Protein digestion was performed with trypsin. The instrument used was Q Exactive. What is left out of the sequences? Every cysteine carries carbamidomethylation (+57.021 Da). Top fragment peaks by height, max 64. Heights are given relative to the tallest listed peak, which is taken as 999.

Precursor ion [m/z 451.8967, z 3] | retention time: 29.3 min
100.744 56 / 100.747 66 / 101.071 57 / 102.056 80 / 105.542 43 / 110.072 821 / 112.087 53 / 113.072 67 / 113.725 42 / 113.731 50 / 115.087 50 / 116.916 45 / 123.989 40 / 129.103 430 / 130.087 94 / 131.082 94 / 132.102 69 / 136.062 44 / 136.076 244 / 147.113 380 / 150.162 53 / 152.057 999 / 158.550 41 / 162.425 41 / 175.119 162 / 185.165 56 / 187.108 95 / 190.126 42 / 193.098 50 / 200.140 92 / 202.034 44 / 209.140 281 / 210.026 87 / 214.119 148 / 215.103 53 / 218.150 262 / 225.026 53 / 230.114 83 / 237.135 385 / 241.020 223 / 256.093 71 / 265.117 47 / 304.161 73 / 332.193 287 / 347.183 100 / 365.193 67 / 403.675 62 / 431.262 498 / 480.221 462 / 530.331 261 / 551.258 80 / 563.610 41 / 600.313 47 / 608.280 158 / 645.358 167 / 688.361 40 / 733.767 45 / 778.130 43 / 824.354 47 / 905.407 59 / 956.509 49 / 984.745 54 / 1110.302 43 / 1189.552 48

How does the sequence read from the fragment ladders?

Precursor record: m/z 451.8967 | charge 3+ | neutral mass 1352.668 Da.

With water plus a proton (19.018) as the starting point, the y ladder from the C-terminus reads:
y1 147.113: +128.095 = K
y2 218.150: +71.037 = A
y3 332.193: +114.043 = N
y4 431.262: +99.069 = V
y5 530.331: +99.069 = V
y6 645.358: +115.027 = D
Difference between MH+ and the last y ion: 708.32 = residues left unassigned

Series: b; read from: N-terminus; start: a proton (1.007):
b2 237.135: +236.128 = tentatively H + V, order unknown
b3 365.193: +128.058 = Q
b4 480.221: +115.028 = D
b5 551.258: +71.037 = A
b6 608.280: +57.022 = G
b8 824.354: +216.074 = tentatively D + T, or E + S, order unknown

The complement of y 645.358 lies 101.04 from b 608.280: T

The steps fix [236.128 Da]QDAGTDVVNAK, where a mass stands for residues that they leave open.

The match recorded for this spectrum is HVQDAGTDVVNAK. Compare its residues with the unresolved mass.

236.128 Da is HV, whose residues add up to 236.127.
Total: 1352.668 Da calculated, 1352.668 Da from the precursor.

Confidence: high, 99%
Annotated peaks: 110.072 is imm(H), 431.262 is y(4), 480.221 is b(4), 129.103 is y(1)-H2O, 237.135 is b(2), 147.113 is y(1), 332.193 is y(3), 209.140 is a(2), 218.150 is y(2), 530.331 is y(5), 645.358 is y(6), 608.280 is b(6), 214.119 is internal-VN, 347.183 is b(3)-H2O, 187.108 is internal-DV-CO, 130.087 is y(1)-NH3, 200.140 is y(2)-H2O, 230.114 is internal-AGT, 551.258 is b(5), 365.193 is b(3), 403.675 is b(8)-H2O 2+, 905.407 is b(9)-H2O, 101.071 is imm(Q), 215.103 is internal-DV, 1189.552 is b(12)-H2O, 824.354 is b(8)